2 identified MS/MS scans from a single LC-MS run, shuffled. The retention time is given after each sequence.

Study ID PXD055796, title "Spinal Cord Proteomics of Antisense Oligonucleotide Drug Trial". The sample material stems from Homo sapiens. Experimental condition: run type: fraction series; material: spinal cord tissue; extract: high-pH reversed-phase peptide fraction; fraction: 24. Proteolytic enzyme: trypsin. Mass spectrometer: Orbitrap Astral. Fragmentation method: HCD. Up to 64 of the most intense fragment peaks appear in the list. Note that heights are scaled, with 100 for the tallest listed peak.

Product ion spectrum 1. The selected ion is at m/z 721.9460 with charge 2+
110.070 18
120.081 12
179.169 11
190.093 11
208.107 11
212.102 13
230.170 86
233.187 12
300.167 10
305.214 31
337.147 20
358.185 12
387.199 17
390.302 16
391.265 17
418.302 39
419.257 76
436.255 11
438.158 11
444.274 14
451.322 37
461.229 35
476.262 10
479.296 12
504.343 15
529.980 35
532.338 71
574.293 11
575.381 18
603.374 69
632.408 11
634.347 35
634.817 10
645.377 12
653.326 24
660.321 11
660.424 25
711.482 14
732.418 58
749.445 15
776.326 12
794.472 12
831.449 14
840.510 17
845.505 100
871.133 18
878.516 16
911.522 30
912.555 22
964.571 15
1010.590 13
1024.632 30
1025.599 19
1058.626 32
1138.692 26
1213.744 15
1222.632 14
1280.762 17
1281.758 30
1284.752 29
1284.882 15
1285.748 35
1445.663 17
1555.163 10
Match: [+304.2071]-NLAELFK[+304.2071] 0.98
Ion assignments: 120.081 is immonium F; 305.214 is tag ion; 391.265 is a1+; 419.257 is b1+; 451.322 is y1+; 504.343 is a2+; 532.338 is b2+; 575.381 is a3+; 603.374 is b3+; 711.482 is y3+; 732.418 is b4+; 840.510 is y4+; 845.505 is b5+; 1024.632 is y6+
tR = 10.7 min

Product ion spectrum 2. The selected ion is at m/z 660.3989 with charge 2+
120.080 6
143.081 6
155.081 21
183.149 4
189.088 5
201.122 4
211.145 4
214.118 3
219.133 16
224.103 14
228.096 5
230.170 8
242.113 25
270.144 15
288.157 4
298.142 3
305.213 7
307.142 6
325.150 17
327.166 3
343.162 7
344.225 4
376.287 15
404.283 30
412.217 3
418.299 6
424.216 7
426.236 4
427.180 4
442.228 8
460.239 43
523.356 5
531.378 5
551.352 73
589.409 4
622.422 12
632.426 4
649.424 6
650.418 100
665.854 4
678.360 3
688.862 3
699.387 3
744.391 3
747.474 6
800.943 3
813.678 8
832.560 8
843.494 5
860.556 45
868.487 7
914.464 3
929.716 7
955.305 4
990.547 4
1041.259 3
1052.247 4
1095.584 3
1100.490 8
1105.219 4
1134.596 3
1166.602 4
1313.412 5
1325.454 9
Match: [+304.2071]-VFVPLPGSTV 0.99
Ion assignments: 120.080 is immonium F; 155.081 is PG internal; 183.149 is PL-CO internal; 189.088 is ST internal; 201.122 is y2-H2O+; 211.145 is PL internal; 219.133 is y2+; 224.103 is PGS-H2O internal; 242.113 is PGS internal; 288.157 is y3-H2O+; 305.213 is tag ion; 343.162 is PGST internal; 376.287 is a1+; 404.283 is b1+; 442.228 is y5-H2O+; 460.239 is y5+; 523.356 is a2+; 551.352 is b2+; 622.422 is a3+; 650.418 is b3+; 747.474 is b4+; 832.560 is a5+; 860.556 is b5+
tR = 14.0 min